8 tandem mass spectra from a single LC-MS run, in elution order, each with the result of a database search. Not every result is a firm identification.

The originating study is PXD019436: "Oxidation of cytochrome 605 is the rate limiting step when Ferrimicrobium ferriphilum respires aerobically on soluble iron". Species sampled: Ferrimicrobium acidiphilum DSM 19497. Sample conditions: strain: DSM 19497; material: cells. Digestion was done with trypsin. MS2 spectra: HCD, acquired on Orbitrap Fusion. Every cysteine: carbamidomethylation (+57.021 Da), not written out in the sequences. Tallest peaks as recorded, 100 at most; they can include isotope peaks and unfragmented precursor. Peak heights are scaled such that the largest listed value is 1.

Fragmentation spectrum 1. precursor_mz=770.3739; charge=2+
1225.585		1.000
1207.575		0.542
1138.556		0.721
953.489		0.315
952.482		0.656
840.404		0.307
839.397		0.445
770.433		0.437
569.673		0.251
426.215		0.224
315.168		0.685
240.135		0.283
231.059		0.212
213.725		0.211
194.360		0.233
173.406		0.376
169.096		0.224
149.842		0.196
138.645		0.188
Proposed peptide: HASASQGTVIGESPAAG
Chance of being right: 90%
Other possibilities: none
PTMs: none | Monoisotopic mass: 1538.7325 Da | Precursor error: +0.5 ppm | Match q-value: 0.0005
Assigned peaks:
* 169.096 = internal-PA
* 240.135 = internal-PAA
* 315.168 = y4
* 839.397 = b9
* 840.404 = b9 13C
* 952.482 = b10
* 953.489 = b10 13C
* 1138.556 = b12
* 1207.575 = b13-H2O
* 1225.585 = b13

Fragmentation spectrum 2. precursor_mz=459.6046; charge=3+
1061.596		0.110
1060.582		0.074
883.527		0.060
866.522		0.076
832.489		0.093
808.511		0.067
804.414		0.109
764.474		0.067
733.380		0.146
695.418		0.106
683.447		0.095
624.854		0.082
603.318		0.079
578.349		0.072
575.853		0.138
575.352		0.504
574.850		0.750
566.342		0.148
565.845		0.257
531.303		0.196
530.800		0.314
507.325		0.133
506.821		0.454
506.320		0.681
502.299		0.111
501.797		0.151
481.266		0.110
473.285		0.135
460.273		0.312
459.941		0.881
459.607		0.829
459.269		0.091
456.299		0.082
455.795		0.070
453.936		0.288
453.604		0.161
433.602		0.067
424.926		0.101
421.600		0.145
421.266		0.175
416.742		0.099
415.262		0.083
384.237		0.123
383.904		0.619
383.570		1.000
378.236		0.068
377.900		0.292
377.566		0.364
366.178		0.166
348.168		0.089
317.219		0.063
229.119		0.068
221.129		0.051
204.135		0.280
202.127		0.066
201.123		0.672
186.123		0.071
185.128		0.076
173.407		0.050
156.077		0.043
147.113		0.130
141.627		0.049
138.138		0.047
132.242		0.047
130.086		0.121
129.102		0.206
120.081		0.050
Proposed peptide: DIHTARPGIVIGK
Chance of being right: 99%
Other possibilities: none
PTMs: none | Monoisotopic mass: 1375.7936 Da | Precursor error: -1.2 ppm | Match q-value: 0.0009
Assigned peaks:
* 129.102 = y1-H2O
* 130.086 = y1-NH3
* 147.113 = y1
* 186.123 = y2-H2O
* 201.123 = a2
* 202.127 = a2 13C
* 204.135 = y2
* 229.119 = b2
* 317.219 = y3
* 348.168 = b3-H2O
* 366.178 = b3
* 383.570 = y11+++
* 383.904 = y11+++ 13C
* 384.237 = y11+++ 13C2
* 421.266 = y12+++
* 421.600 = y12+++ 13C
* 453.604 = precursor-H2O+++
* 453.936 = precursor-NH3+++
* 455.795 = y9++
* 456.299 = y9++ 13C
* 459.607 = precursor+++
* 459.941 = precursor+++ 13C
* 460.273 = precursor+++ 13C2
* 481.266 = b9++
* 506.320 = y10++
* 506.821 = y10++ 13C
* 507.325 = y10++ 13C2
* 530.800 = b10++
* 531.303 = b10++ 13C
* 565.845 = y11-H2O++
* 566.342 = y11-H2O++ 13C
* 574.850 = y11++
* 575.352 = y11++ 13C
* 575.853 = y11++ 13C2
* 683.447 = y7
* 1060.582 = b10

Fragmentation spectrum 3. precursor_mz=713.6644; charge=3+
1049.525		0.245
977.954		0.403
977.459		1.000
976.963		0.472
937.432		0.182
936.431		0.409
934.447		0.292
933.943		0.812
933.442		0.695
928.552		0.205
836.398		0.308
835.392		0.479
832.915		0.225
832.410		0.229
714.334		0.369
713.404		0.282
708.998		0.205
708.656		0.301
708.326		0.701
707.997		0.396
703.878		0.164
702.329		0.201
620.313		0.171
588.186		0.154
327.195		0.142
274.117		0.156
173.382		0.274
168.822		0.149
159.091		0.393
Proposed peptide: WSSN(deam)Q(deam)ELDKLTSAMYHAR
Chance of being right: 90%
Other possibilities: none
PTMs: deamidation on N4 and deamidation on Q5 | Monoisotopic mass: 2137.9739 Da | Precursor error: -1.2 ppm | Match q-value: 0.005
Assigned peaks:
* 159.091 = Imm-W
* 274.117 = b2
* 588.186 = b5-NH3
* 707.997 = precursor-NH3+++
* 708.326 = precursor-NH3+++ 13C
* 708.656 = precursor-NH3+++ 13C2
* 832.410 = y14++
* 832.915 = y14++ 13C
* 835.392 = y7
* 836.398 = y7 13C
* 933.442 = y16++
* 933.943 = y16++ 13C
* 934.447 = y16++ 13C2
* 936.431 = y8
* 937.432 = y8 13C
* 976.963 = y17++
* 977.459 = y17++ 13C
* 977.954 = y17++ 13C2
* 1049.525 = y9

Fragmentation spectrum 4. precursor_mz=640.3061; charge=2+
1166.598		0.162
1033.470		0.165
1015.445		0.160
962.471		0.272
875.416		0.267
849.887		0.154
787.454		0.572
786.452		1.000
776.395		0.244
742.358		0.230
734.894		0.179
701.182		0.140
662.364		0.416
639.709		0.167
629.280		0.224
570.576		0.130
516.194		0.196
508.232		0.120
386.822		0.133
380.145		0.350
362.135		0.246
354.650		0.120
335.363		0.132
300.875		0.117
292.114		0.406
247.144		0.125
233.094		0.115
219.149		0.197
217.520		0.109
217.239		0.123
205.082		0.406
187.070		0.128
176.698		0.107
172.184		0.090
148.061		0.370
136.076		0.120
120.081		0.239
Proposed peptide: VFPSDSELLSGE
Chance of being right: 90%
Other possibilities: none
PTMs: none | Monoisotopic mass: 1278.5980 Da | Precursor error: -0.2 ppm | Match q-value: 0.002
Assigned peaks:
* 120.081 = Imm-F
* 148.061 = y1
* 187.070 = y2-H2O
* 205.082 = y2
* 219.149 = a2
* 247.144 = b2
* 292.114 = y3
* 516.194 = internal-PSDSE
* 629.280 = internal-PSDSEL
* 875.416 = b8
* 1033.470 = y10

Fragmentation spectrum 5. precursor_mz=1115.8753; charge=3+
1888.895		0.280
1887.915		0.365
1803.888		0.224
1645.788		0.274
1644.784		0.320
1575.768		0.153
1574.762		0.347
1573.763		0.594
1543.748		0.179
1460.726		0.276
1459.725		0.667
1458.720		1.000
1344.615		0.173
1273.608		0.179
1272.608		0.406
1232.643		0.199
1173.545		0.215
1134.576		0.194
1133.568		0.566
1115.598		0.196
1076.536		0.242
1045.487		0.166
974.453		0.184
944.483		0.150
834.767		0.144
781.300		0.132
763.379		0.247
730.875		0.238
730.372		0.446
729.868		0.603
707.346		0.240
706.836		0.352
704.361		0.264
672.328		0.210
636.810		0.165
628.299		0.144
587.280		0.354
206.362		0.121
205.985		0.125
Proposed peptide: ETESREQ(deam)IAQVASISAADPEVGQMISEAIER
Chance of being right: 80%
Other possibilities: none of these [20%]
Assigned peaks:
* 587.280 = b10++
* 628.299 = b11-NH3++
* 636.810 = b11++
* 672.328 = b12++
* 704.361 = y6
* 706.836 = b13-H2O++
* 729.868 = y13++
* 730.372 = y13++ 13C
* 730.875 = y13++ 13C2
* 763.379 = b14-H2O++
* 974.453 = b8
* 1045.487 = b9
* 1076.536 = y9
* 1133.568 = y10
* 1134.576 = y10 13C
* 1173.545 = b10
* 1232.643 = y11
* 1272.608 = b11
* 1273.608 = b11 13C
* 1458.720 = y13
* 1459.725 = y13 13C
* 1460.726 = y13 13C2
* 1543.748 = b14
* 1573.763 = y14
* 1574.762 = y14 13C
* 1575.768 = y14 13C2
* 1644.784 = y15
* 1645.788 = y15 13C
* 1887.915 = b18

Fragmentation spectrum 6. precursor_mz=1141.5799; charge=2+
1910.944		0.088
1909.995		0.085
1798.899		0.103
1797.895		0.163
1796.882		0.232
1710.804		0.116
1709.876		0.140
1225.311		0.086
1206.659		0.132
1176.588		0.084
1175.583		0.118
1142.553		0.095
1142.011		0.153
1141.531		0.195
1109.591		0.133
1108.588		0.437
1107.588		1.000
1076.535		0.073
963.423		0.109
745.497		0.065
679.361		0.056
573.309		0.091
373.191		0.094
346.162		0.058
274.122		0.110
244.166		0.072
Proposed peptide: AAMVLSGDW(diox)LVPFLNQTYPK
Chance of being right: 40%
Other possibilities: none of these [60%]
Assigned peaks:
* 244.166 = y2
* 274.122 = b3
* 373.191 = b4
* 573.309 = b6
* 963.423 = b9
* 1107.588 = y9
* 1108.588 = y9 13C
* 1109.591 = y9 13C2
* 1175.583 = b11
* 1176.588 = b11 13C
* 1206.659 = y10
* 1709.876 = y14
* 1796.882 = y15
* 1797.895 = y15 13C
* 1798.899 = y15 13C2
* 1909.995 = y16

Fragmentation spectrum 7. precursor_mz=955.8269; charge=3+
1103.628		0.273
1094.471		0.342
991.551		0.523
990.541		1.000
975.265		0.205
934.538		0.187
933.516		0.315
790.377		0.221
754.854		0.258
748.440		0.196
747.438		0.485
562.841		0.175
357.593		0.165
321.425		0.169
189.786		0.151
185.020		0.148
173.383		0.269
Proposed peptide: TESTDGYTGTVPAQVAALLGWPALTFAK
Chance of being right: 60%
Other possibilities: none of these [40%]
Assigned peaks:
* 747.438 = y7
* 748.440 = y7 13C
* 933.516 = y8
* 990.541 = y9
* 991.551 = y9 13C
* 1094.471 = b11-H2O
* 1103.628 = y10

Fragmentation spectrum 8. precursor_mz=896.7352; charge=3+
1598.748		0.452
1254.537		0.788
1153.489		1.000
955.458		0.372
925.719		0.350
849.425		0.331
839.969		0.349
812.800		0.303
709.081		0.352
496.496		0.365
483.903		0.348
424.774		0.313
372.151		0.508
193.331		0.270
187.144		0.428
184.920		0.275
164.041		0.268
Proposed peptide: TITDGDITSWCALTGDWFYLHTD
Chance of being right: 60%
Other possibilities: none of these [40%]
Assigned peaks:
* 187.144 = a2
* 372.151 = y3
* 1153.489 = y9
* 1254.537 = y10